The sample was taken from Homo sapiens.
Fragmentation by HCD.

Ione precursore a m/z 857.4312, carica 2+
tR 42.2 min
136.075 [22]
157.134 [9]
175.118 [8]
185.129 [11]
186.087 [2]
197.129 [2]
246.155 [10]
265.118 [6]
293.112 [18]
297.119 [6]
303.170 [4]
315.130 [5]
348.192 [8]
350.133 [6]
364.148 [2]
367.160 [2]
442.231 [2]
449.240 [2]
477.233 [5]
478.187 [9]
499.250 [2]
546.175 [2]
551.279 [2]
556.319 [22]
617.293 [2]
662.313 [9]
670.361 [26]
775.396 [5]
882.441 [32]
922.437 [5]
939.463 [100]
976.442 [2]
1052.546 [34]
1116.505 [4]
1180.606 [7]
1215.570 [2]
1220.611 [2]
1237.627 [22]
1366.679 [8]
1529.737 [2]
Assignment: AIYEGQLGPDNPNVAR
How sure: 0.99
Molecular formula: C74H116N22O25
Theoretical neutral mass: 1712.8482 Da
Intensity explained: 91%
Backbone bonds with an ion: 11 of 15
Organism: Homo sapiens
Order not fixed by the main ion series: A1-I2, P9-D10, P12-V14
Ions assigned: 939.463 -> y9 | 1052.546 -> y10 | 882.441 -> y8 | 670.361 -> y6 | 136.075 -> Imm-Y | 1237.627 -> y12 | 556.319 -> y5 | 293.112 -> int YE | 185.129 -> b2 | 246.155 -> y2 | 157.134 -> a2 | 662.313 -> b6 | 348.192 -> b3 | 1366.679 -> y13 | 175.118 -> y1 | 1180.606 -> y11 | 265.118 -> int YE-28 | 350.133 -> int YEG | 297.119 -> int EGQ-18 | 775.396 -> b7 | 315.130 -> int EGQ | 477.233 -> b4 | 922.437 -> y9-17 | 186.087 -> int GQ | 449.240 -> a4 | 1529.737 -> y14 | 1220.611 -> y12-17